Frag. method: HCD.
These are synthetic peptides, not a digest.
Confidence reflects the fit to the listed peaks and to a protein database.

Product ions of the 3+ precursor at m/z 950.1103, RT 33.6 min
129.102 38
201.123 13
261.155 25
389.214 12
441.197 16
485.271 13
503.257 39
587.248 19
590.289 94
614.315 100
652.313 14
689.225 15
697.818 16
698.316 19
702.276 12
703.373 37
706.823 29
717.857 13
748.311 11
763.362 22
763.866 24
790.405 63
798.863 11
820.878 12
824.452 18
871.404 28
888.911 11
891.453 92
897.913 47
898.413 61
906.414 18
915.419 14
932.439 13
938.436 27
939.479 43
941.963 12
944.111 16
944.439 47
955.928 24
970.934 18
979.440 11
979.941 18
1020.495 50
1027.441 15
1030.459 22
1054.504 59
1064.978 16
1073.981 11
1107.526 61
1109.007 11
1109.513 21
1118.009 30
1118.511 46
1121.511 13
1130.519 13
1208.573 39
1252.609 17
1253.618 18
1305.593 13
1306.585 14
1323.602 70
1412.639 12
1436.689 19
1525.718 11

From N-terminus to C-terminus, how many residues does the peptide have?
It has 25 residues.

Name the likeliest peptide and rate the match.
DLKQEPLDDPTC[Carbamidomethyl]IDTSETSLSNQNK
Match probability: 99%

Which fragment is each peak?
y1-H2O = 129.102, a2 = 201.123, y2 = 261.155, y3 = 389.214, PLDD internal = 441.197, b4 = 485.271, y4 = 503.257, PTC[Carbamidomethyl]ID internal = 587.248, y5 = 590.289, b5 = 614.315, b12-H2O(2+) = 697.818, b12-H2O(2+) 13C = 698.316, y6 = 703.373, b12(2+) = 706.823, b13(2+) = 763.362, b13(2+) 13C = 763.866, y7 = 790.405, y14(2+) = 798.863, b14(2+) = 820.878, b7 = 824.452, b15(2+) = 871.404, y16-H2O(2+) = 888.911, y8 = 891.453, y16(2+) = 897.913, y16(2+) 13C = 898.413, b8 = 939.479, p-H2O(3+) = 944.111, p-NH3(3+) = 944.439, b17-NH3(2+) = 970.934, b17(2+) = 979.440, b17(2+) 13C = 979.941, y9 = 1020.495, b9 = 1054.504, y10 = 1107.526, y20-H2O(2+) = 1109.007, y20-H2O(2+) 13C = 1109.513, y20(2+) = 1118.009, y20(2+) 13C = 1118.511, b20-NH3(2+) = 1121.511, y11 = 1208.573, b11 = 1252.609, b11 13C = 1253.618, y12-H2O = 1305.593, y12-NH3 = 1306.585, y12 = 1323.602, b12 = 1412.639, y13 = 1436.689, b13 = 1525.718

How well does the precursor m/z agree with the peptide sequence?
The expected m/z is 950.1099, making the error +0.4 ppm.

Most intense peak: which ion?
Assignment for m/z 614.315: b5, i.e. the first 5 residues (DLKQE), charge 1+.

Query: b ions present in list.
b4, b5, b7, b8, b9, b11, b12, b13, b14, b15 and b17.